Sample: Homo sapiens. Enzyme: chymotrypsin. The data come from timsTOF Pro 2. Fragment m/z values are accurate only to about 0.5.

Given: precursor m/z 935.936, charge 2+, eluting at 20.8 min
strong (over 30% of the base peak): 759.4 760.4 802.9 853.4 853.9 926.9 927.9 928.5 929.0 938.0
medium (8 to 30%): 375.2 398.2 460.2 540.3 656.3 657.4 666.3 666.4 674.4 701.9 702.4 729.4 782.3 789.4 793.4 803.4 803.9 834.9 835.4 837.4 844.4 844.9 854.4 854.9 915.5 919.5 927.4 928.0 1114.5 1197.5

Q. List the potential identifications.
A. TTQETIDKTANQASDTF
Probability correct: 99%

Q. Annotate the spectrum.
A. 460.2 (b4); 540.3 (y5); 656.3 (b6-18); 666.4 (b12(2+)); 674.4 (b6); 701.9 (b13(2+)); 782.3 (y7); 789.4 (b7); 802.9 (b15(2+)); 834.9 (y15(2+)); 853.4 (y8); 926.9 (parent-18(2+)); 1197.5 (y11)

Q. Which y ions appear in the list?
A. y5, y7, y8, y11 and y15.